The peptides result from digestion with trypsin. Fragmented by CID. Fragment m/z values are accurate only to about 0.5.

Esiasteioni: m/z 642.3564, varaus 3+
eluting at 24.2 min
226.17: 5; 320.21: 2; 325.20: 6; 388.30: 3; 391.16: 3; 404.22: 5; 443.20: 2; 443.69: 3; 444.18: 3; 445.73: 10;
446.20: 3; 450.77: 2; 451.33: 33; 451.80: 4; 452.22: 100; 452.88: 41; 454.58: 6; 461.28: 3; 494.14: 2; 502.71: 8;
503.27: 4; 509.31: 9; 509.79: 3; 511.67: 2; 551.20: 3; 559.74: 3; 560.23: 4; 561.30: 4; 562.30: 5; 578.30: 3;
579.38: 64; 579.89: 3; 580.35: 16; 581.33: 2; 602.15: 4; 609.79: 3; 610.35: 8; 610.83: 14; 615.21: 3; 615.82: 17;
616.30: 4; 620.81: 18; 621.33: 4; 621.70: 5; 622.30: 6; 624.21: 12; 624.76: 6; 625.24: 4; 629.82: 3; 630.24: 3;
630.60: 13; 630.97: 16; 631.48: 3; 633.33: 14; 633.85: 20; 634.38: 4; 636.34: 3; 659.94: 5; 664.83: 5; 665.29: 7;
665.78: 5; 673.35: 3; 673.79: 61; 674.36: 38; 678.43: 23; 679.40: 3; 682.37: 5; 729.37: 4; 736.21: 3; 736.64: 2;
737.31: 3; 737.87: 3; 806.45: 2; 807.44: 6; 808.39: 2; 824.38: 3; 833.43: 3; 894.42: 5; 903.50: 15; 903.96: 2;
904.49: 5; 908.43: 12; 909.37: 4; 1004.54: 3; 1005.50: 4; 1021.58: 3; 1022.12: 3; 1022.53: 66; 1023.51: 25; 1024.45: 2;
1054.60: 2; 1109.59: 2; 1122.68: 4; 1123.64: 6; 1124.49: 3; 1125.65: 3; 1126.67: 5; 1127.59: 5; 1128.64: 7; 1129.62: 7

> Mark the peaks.
- y1 +K(tmtpro), 451.33
- y3 +IN, 678.43
- y4 +Q, 806.45
- y6 +ES, 1022.53
- y7 +T, 1123.64
- y8(2+) +H, 630.97
- y9(2+) +S, 674.36
- b3 +(tmtpro)-SVS, 578.30
- b6 +SHT, 903.50
- b6(2+), 452.22
- b9(2+) +ESQ, 624.21
- y3 13C, 679.40
- y6 13C, 1023.51
- y7 13C, 1124.49

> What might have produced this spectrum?
(tmtpro)-SVSSHTESQINK(tmtpro)
Estimated probability: 0.98

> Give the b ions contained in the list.
b3, b6 and b9.